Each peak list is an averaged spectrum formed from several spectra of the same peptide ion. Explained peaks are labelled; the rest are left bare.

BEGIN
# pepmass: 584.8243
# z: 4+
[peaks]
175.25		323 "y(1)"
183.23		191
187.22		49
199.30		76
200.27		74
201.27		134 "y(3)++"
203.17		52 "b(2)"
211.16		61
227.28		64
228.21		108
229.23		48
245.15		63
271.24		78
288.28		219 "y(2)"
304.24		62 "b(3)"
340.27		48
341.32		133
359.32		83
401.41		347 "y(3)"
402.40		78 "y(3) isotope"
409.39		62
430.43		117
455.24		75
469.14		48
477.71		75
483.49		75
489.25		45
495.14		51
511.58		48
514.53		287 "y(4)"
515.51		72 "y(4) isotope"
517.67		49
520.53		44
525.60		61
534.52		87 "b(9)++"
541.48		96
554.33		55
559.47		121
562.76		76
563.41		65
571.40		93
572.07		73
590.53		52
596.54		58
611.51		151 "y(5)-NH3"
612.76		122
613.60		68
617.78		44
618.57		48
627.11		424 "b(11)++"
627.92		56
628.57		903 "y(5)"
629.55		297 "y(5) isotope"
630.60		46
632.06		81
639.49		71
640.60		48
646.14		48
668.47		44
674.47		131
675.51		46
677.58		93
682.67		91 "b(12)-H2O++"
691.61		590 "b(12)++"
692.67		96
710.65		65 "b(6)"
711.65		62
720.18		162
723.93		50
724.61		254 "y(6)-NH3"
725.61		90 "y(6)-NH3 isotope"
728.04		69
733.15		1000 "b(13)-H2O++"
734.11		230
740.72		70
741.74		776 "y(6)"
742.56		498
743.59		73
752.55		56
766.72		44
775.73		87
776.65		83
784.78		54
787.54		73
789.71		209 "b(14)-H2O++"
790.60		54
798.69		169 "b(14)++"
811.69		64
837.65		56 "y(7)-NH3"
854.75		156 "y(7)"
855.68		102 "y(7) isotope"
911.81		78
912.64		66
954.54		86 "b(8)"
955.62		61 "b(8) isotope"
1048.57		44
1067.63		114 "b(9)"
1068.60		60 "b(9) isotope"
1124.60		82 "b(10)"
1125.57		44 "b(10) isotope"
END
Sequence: MATLHRDELGQETLLNLLLR, very strong
Order not fixed by the main ion series: M1-A2, L4-R6, D7-E8

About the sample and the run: Sample species: Zea mays. The method of fragmentation was HCD. MS2 resolution: low (0.5 m/z tolerance).